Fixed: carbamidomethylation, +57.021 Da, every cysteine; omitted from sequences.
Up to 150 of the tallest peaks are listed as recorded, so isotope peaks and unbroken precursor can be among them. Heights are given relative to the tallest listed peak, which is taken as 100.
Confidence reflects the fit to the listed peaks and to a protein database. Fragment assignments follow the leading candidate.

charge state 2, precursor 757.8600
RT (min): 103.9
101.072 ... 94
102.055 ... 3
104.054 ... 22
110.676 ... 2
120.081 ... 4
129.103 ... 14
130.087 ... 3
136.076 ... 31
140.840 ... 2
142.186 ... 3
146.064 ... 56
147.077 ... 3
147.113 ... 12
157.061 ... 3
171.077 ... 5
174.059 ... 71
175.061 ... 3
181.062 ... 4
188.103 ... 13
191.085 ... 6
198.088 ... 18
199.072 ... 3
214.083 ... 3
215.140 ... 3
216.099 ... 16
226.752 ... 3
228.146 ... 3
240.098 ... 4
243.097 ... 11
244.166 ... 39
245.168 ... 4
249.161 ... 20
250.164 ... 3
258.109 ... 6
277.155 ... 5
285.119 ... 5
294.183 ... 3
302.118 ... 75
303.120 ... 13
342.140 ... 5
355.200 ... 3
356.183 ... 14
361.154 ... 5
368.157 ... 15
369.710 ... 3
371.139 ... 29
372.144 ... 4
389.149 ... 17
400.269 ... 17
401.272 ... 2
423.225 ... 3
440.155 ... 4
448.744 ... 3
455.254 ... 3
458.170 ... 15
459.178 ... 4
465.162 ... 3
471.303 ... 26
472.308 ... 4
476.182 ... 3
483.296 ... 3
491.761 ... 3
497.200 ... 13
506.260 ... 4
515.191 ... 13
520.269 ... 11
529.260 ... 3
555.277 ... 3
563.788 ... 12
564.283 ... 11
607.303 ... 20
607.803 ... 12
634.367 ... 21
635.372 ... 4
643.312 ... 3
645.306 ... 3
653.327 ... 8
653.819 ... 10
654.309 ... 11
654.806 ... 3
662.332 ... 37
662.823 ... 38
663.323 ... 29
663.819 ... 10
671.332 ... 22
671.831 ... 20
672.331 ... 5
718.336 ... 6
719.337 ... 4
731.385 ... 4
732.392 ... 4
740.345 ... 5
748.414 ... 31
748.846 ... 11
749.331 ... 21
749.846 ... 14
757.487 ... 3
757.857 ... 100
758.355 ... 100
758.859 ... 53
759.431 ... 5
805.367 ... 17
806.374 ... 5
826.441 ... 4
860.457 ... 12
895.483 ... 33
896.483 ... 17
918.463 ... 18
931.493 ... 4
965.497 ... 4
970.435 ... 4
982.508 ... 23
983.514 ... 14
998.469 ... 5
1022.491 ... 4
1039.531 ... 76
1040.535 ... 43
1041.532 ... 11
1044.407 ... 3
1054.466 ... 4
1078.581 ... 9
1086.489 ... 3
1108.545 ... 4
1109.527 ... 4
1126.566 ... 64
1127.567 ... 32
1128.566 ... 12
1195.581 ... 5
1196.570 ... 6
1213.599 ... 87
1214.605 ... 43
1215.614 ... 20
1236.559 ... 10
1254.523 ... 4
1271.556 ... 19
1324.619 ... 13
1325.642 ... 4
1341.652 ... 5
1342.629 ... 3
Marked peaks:
y1 +K	147.113
y2 +P	244.166
y3 +R	400.269
y4 +A	471.303
y5 +Y	634.367
y6 +N	748.414
y7 +F	895.483
y8 +S	982.508
y8++	491.761
y9 +G	1039.531
y9++	520.269
y10 +S	1126.566
y10++	563.788
y11 +S	1213.599
y11++	607.303
y12 +Q	1341.652
y12++	671.332
b1 +[Acetyl]-M	174.059
b2 +Q	302.118
b3 +S	389.149
b4 +S	476.182
b9	1044.407
b11 +AR	1271.556
y1-H2O	129.103
y1-NH3	130.087
y6-NH3	731.385
y8-NH3	965.497
y9-NH3	1022.491
y10-H2O	1108.545
y10-NH3	1109.527
y10-NH3++	555.277
y11-H2O	1195.581
y11-NH3	1196.570
y12-NH3	1324.619
y12-H2O++	662.332
y12-NH3++	662.823
b3-H2O	371.139
b4-H2O	458.170
b5-H2O	515.191
b11-NH3	1254.523
a1	146.064
a3	361.154
precursor-H2O++	748.846
precursor++	757.857
internal-QS-CO	188.103
internal-QS-H2O	198.088
internal-QS	216.099
internal-AR	228.146
imm. Q	101.072
imm. M	104.054
imm. F	120.081
imm. Y	136.076
b1 iso1	175.061
y2 iso1	245.168
b2 iso1	303.120
b3-H2O iso1	372.144
y3 iso1	401.272
b4-H2O iso1	459.178
y4 iso1	472.308
y11++ iso1	607.803
y5 iso1	635.372
y12-NH3++ iso1	663.323
y12++ iso1	671.831
y12++ iso2	672.331
y6-NH3 iso1	732.392
precursor++ iso1	758.355
precursor++ iso2	758.859
y7 iso1	896.483
y8 iso1	983.514
y9 iso1	1040.535
y9 iso2	1041.532
y10 iso1	1127.567
y10 iso2	1128.566
y11 iso1	1214.605
y11 iso2	1215.614
Assignment: [Acetyl]-MQSSGSFNYARPK, probability 99%
Chemical formula: C65H99N19O21S
Precursor mass error: +4.7 ppm
Share of listed intensity explained: 81%
Protein: Palladin (PALLD, Q8WX93)
Position in protein: 723-735
Species: Homo sapiens
Precursor neutral mass: 1513.705 Da
Order taken from the database: none

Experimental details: The sample derives from Homo sapiens. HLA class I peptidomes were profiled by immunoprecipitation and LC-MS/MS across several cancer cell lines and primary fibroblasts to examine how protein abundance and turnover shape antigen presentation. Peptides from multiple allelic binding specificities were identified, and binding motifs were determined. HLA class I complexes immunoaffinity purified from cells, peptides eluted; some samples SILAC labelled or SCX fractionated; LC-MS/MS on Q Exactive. Sample details: material: cells; extract: HLA class I bound peptides (immunoprecipitation); fraction: SCX fraction 1. MS2 fragmentation method: HCD.